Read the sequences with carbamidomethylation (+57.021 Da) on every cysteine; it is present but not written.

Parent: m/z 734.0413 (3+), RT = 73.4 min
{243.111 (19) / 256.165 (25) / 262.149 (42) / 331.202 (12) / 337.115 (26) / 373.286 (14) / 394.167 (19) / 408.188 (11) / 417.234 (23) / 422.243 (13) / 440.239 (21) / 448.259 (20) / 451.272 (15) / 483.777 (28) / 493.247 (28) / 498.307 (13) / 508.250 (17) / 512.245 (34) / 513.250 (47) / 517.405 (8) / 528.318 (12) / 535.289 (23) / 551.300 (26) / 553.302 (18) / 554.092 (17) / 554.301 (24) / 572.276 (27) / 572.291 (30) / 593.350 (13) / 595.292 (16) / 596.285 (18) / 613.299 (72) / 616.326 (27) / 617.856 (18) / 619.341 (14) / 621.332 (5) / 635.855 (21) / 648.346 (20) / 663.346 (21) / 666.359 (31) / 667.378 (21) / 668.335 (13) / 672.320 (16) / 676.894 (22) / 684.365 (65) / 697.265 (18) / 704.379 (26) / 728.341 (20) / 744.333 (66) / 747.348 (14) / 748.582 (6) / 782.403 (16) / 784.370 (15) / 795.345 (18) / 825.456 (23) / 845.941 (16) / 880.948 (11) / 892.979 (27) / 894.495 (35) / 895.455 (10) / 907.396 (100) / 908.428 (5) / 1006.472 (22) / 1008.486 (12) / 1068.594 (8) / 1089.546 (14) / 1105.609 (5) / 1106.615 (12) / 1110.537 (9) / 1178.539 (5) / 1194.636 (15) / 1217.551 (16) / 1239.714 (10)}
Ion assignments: y(7) at 907.396, y(5) at 613.299, y(6) at 744.333, b(8) at 684.365, y(2) at 262.149, b(10) at 894.495, y(4) at 512.245, b(8)-H2O at 666.359, y(8) at 1006.472, y(11)-H2O at 1217.551, y(5)-H2O at 595.292, b(14) at 1194.636, y(20)++ at 1008.486, y(3)-NH3 at 408.188, y(10) at 1178.539, b(13)-H2O at 1105.609
Peptide candidates:
  LAGGQGSLPLAGTAVYMTSYSR - 0.90
Precursor mass error: +1.2 ppm
Intensity explained: 35%
Cleavages seen: 10 of 21
Species: Flavobacterium johnsoniae
Measured neutral mass: 2199.102 Da

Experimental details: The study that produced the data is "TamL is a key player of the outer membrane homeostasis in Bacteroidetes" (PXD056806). Sample species: Flavobacterium johnsoniae. Sample details: medium: CYE medium. The protease used was trypsin. Instrument: timsTOF Pro.